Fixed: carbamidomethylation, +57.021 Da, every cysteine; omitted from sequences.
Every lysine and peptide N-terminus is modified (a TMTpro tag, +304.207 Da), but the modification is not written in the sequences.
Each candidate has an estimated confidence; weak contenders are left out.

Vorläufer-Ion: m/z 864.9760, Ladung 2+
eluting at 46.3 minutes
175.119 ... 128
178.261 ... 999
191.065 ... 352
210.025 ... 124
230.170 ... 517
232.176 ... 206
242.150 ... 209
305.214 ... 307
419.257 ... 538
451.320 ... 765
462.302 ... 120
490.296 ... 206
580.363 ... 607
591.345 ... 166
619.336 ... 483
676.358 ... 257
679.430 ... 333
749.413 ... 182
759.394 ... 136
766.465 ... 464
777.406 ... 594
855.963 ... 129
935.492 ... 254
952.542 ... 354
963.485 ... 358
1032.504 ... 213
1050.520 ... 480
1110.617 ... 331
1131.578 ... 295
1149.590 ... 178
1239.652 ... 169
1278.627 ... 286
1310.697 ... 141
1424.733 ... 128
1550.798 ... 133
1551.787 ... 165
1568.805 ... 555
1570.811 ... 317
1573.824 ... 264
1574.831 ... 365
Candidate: NAEGTWSVEK, secure, 99%
Molecular formula: C64[13C]14H123N15[15N]4O24 | Calculated mass: 1727.9339 Da | Precursor error: +2.0 ppm | Intensity explained: 65% | Cleavages seen: 9 of 9 | From protein: Methanethiol oxidase (Selenbp1, P17563) | Precursor neutral mass: 1727.937 Da | Residues the ladder does not order: none
Assigned peaks:
ion	m/z
intact tag	305.21
b1	419.26
y1	451.32
a2	462.30
b2	490.30
y2	580.36
a3	591.35
b3	619.34
b4	676.36
y3	679.43
a5	749.41
b5-H2O	759.39
y4	766.47
b5	777.41
p-H2O++	855.96
a6	935.49
y5	952.54
b6	963.49
b7-H2O	1032.50
b7	1050.52
y7	1110.62
b8-H2O	1131.58
b8	1149.59
y8	1239.65
b9	1278.63
y9	1310.70

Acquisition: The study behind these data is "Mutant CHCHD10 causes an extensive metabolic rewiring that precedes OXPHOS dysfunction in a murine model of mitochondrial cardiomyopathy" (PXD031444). Taxonomy: Mus musculus. Conditions of this sample: material: heart. Proteins were proteolysed with trypsin. Acquisition: HCD on Orbitrap Fusion Lumos.